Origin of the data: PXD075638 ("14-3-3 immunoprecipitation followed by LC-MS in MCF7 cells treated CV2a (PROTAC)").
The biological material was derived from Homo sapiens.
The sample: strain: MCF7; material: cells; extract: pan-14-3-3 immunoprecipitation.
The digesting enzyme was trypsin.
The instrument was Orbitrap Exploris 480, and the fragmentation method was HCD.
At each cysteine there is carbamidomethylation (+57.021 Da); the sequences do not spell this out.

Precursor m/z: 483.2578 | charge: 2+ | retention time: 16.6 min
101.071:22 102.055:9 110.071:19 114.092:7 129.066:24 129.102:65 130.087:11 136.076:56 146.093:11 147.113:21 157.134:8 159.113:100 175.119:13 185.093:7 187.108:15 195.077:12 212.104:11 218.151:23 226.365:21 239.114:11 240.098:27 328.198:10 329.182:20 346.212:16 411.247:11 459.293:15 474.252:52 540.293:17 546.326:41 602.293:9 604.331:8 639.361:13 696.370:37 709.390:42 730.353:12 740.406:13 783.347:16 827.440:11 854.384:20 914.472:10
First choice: QQYSIQAK
Probability: 99%
Modifications: none; Molecular formula: C42H68N12O14; Precursor error: +3.4 ppm; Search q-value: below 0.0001; From protein: Pleckstrin homology domain-containing family G member 3 (PLEKHG3, A1L390); Position in protein: 370-377; Organism: Homo sapiens
Fragment ions: 101.071 -> a(1), 129.102 -> y(1)-H2O, 130.087 -> y(1)-NH3, 136.076 -> imm(Y), 147.113 -> y(1), 218.151 -> y(2), 239.114 -> b(2)-H2O, 240.098 -> b(2)-NH3, 328.198 -> y(3)-H2O, 329.182 -> y(3)-NH3, 346.212 -> y(3), 459.293 -> y(4), 474.252 -> prec-H2O++, 546.326 -> y(5), 602.293 -> b(5)-H2O, 709.390 -> y(6), 730.353 -> b(6)-H2O
Likely co-fragmented peptide: SVETDSSTVEHVR, charge 3, m/z 482.57; its peaks: 175.119 -> y(1), 187.108 -> b(2), 411.247 -> y(3), 540.293 -> y(4), 639.361 -> y(5), 740.406 -> y(6), 827.440 -> y(7), 914.472 -> y(8)